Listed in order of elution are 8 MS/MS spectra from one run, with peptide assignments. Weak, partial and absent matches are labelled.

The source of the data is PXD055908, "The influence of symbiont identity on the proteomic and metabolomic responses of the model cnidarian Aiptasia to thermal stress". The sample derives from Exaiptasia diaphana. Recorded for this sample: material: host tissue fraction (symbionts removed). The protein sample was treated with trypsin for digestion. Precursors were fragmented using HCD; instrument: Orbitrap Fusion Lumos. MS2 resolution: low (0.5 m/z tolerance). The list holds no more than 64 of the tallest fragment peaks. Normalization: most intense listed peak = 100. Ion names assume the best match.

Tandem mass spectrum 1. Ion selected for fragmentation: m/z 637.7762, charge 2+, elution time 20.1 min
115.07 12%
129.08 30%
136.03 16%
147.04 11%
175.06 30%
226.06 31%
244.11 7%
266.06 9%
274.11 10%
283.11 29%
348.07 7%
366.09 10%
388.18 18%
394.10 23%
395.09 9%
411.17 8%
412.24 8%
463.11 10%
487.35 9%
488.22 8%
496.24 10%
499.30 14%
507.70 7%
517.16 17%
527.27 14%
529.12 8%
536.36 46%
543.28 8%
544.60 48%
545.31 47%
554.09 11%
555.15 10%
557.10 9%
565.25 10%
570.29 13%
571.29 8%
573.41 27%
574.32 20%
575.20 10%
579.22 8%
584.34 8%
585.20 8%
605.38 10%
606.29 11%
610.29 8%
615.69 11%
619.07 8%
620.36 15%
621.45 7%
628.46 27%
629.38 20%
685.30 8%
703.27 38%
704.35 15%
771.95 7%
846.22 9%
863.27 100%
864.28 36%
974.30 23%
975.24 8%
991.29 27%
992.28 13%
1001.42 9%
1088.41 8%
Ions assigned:
m/z 175.06: y1
m/z 266.06: b3-H2O
m/z 274.11: y2
m/z 388.18: y3
m/z 394.10: b4-H2O
m/z 496.24: y7²⁺
m/z 517.16: y4
m/z 544.60: y8²⁺
m/z 554.09: b5-H2O
m/z 573.41: y9²⁺
m/z 685.30: y5-H2O
m/z 703.27: y5
m/z 704.35: y5 isotope
m/z 863.27: y6
m/z 864.28: y6 isotope
m/z 974.30: y7-NH3
m/z 975.24: y7-NH3 isotope
m/z 991.29: y7
m/z 992.28: y7 isotope
m/z 1001.42: b8
m/z 1088.41: y8
Peptide: EGPQC(+57.02)E(+57.02)ENVR
P(correct): 0.40
Next best: EGPQC(+57.02)EE(+57.02)NVR 0.35
The site of the modification is ambiguous.
Measured neutral mass: 1273.538 Da

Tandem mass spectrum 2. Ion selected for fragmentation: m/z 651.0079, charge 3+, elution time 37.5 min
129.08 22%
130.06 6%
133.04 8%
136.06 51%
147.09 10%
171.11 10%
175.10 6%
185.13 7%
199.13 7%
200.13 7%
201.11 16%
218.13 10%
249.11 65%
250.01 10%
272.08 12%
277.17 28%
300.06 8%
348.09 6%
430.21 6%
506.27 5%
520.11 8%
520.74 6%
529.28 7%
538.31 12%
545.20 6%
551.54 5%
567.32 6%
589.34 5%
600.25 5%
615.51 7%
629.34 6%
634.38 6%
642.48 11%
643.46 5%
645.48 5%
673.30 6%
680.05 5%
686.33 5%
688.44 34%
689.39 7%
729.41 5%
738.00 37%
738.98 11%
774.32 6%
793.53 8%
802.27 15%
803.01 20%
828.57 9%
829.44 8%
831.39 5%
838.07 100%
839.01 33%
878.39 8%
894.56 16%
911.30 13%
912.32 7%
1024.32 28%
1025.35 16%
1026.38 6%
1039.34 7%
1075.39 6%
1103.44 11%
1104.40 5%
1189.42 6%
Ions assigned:
m/z 129.08: y1-H2O
m/z 136.06: Y immonium
m/z 147.09: y1
m/z 201.11: y2-NH3
m/z 218.13: y2
m/z 249.11: a2
m/z 277.17: b2
m/z 348.09: b3
m/z 430.21: y4
m/z 545.20: y5
m/z 629.34: b6-H2O
m/z 673.30: y6
m/z 688.44: y12²⁺
m/z 738.00: y13²⁺
m/z 793.53: y14-H2O²⁺
m/z 831.39: b8-H2O
m/z 838.07: y15²⁺
Peptide: YLAEVASDD(+57.02)EKKDVIAK
P(correct): 0.30
Next best: YLAEVASDDE(+57.02)KKDVIAK 0.25; YLAEVASDDEK(+57.02)KDVIAK 0.05; YLAEVASD(+57.02)DEKKDVIAK 0.05
The site of the modification is ambiguous.
Measured neutral mass: 1950.002 Da

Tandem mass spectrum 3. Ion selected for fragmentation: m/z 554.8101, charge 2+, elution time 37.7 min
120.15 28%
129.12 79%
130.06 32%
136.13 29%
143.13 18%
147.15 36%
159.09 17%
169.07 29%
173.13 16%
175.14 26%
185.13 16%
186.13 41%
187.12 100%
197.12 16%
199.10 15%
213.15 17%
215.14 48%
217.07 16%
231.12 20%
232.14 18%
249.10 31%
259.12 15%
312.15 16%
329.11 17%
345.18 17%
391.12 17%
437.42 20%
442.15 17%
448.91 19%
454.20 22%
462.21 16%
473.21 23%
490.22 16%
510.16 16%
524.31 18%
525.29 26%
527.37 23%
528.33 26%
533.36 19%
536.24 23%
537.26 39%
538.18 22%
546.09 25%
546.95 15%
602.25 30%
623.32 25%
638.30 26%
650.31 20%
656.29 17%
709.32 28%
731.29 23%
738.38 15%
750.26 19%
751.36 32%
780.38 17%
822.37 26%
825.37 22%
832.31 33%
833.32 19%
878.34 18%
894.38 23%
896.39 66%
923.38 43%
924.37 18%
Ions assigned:
m/z 129.12: y1-H2O
m/z 147.15: y1
m/z 187.12: a2
m/z 197.12: b2-H2O
m/z 215.14: b2
m/z 312.15: b3-NH3
m/z 329.11: b3
m/z 454.20: y3
m/z 525.29: y4
m/z 546.09: prec-H2O²⁺
m/z 638.30: y5
m/z 709.32: y6
m/z 780.38: y7
m/z 832.31: b8-NH3
m/z 833.32: b8-NH3 isotope
m/z 894.38: y8
Peptide: DVNAAIAH(+57.02)IK
P(correct): 0.70
Measured neutral mass: 1107.606 Da

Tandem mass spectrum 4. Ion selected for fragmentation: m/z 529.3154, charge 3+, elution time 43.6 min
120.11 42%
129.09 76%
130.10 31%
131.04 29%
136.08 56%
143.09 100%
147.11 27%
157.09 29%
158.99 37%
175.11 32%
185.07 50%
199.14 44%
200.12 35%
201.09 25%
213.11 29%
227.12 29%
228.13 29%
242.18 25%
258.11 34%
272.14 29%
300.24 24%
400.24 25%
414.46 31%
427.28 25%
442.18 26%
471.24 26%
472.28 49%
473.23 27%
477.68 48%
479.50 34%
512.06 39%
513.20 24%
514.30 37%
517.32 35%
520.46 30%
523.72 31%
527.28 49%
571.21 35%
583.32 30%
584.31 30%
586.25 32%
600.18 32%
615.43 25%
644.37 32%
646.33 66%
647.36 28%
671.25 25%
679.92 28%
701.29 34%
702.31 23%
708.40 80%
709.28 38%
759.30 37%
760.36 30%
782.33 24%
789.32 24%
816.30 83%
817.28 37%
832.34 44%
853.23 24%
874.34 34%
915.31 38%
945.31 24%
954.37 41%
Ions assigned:
m/z 129.09: y1-H2O
m/z 143.09: a1
m/z 147.11: y1
m/z 228.13: b2
m/z 414.46: b7²⁺
m/z 471.24: b8²⁺
m/z 517.32: y4
m/z 586.25: b10²⁺
m/z 646.33: y5
m/z 647.36: y5 isotope
m/z 679.92: y11²⁺
m/z 708.40: y12²⁺
m/z 759.30: y6
Peptide: (+57.02)-IGKLETQIETLRK
P(correct): 0.80
Measured neutral mass: 1584.924 Da

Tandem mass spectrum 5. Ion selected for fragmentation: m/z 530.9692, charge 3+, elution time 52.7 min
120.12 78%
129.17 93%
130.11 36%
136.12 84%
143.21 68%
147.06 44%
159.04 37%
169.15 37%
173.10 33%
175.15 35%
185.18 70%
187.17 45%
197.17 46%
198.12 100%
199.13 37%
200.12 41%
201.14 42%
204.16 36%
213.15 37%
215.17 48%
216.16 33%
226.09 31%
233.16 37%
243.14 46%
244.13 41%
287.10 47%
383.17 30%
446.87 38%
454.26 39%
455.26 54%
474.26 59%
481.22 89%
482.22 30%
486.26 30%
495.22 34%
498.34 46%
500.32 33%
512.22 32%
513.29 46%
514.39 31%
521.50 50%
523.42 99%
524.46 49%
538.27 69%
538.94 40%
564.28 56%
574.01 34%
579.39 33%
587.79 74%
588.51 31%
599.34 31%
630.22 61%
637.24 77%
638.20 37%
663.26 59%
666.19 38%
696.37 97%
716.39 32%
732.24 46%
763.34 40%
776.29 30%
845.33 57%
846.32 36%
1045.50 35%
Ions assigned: none
Peptide: none found
Measured neutral mass: 1589.886 Da

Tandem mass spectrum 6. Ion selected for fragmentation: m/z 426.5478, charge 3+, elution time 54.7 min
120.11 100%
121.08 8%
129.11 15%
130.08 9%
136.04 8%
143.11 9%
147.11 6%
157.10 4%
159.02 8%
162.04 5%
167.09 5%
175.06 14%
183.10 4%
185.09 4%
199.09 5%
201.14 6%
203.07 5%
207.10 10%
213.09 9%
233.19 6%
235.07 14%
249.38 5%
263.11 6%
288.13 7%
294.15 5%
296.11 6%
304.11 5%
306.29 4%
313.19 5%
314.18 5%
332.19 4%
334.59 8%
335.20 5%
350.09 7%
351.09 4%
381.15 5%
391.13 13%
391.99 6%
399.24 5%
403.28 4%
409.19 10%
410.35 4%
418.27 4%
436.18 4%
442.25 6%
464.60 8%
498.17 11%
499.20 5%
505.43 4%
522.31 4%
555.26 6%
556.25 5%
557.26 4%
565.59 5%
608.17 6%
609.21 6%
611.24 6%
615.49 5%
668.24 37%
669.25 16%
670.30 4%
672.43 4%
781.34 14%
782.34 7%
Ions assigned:
m/z 120.11: F immonium
m/z 157.10: y1-H2O
m/z 175.06: y1
m/z 207.10: a2
m/z 235.07: b2
m/z 304.11: y2
m/z 350.09: b3
m/z 391.13: y6²⁺ or b7²⁺
m/z 464.60: y7²⁺
m/z 498.17: y3
m/z 499.20: y3 isotope
m/z 522.31: y8²⁺
m/z 611.24: y4
m/z 668.24: y5
m/z 669.25: y5 isotope
m/z 781.34: y6
m/z 782.34: y6 isotope
Peptide: FSDFLGLH(+57.02)ER
P(correct): 0.85
Modified residues: carbamidomethylation on H8
Chemical formula: C58H84N16O17
Theoretical neutral mass: 1276.6200 Da
Share of listed intensity explained: 50%
Bond coverage: 8 of 9
Species: Exaiptasia diaphana
Measured neutral mass: 1276.622 Da
Residues whose order the peaks leave open: F1-S2

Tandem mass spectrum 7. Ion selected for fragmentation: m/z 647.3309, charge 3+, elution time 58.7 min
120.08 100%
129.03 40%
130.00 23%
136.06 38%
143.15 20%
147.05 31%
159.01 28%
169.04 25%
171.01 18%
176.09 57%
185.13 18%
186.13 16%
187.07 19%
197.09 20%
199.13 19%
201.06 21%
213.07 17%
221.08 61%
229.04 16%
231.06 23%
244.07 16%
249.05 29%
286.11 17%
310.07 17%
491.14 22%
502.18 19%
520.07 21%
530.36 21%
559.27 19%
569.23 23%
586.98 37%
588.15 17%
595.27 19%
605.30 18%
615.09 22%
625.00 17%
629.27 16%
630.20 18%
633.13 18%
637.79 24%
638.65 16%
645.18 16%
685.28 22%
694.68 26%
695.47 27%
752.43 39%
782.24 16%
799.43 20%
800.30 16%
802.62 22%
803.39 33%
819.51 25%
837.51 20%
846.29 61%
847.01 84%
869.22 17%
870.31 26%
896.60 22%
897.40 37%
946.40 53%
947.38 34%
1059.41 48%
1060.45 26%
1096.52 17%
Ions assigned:
m/z 120.08: F immonium
m/z 129.03: y1-H2O
m/z 147.05: y1
m/z 221.08: a2
m/z 229.04: y2-NH3
m/z 231.06: b2-H2O
m/z 249.05: b2
m/z 502.18: y12³⁺
m/z 530.36: y8²⁺
m/z 586.98: y9²⁺
m/z 685.28: y5
m/z 694.68: y11²⁺
m/z 752.43: y12²⁺
m/z 799.43: y6
m/z 803.39: y13²⁺
m/z 846.29: y14²⁺
m/z 897.40: b15²⁺ or y15²⁺
m/z 946.40: y7
m/z 947.38: y7 isotope
m/z 1059.41: y8
m/z 1060.45: y8 isotope
Peptide: FTSTDTDIIFNRPE(+57.02)VK
P(correct): 0.70
Measured neutral mass: 1938.971 Da

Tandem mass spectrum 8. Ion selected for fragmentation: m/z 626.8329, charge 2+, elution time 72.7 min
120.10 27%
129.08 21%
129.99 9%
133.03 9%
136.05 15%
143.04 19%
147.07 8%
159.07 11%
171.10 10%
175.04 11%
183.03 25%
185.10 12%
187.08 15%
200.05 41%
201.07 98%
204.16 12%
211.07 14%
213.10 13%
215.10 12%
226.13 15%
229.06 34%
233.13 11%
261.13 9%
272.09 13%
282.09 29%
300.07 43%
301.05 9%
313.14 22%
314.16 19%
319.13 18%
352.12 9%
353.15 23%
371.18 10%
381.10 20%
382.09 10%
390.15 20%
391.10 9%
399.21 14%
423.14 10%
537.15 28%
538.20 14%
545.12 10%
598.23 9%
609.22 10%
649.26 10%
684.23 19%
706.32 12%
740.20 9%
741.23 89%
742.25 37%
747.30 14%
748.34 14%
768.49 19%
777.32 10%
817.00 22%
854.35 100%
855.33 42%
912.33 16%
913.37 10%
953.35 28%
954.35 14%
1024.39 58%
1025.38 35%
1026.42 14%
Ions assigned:
m/z 120.10: F immonium
m/z 129.08: y1-H2O
m/z 147.07: y1
m/z 201.07: a2
m/z 211.07: b2-H2O
m/z 229.06: b2
m/z 272.09: a3
m/z 282.09: b3-H2O
m/z 300.07: b3
m/z 319.13: y2
m/z 371.18: y6²⁺ or a4
m/z 381.10: b4-H2O
m/z 390.15: y3
m/z 399.21: b4
m/z 537.15: y4
m/z 684.23: y5
m/z 741.23: y6
m/z 742.25: y6 isotope
m/z 854.35: y7
m/z 855.33: y7 isotope
m/z 953.35: y8
m/z 954.35: y8 isotope
m/z 1024.39: y9
m/z 1025.38: y9 isotope
Peptide: EVAVIGFFAD(+57.02)K
P(correct): 0.75
Measured neutral mass: 1251.651 Da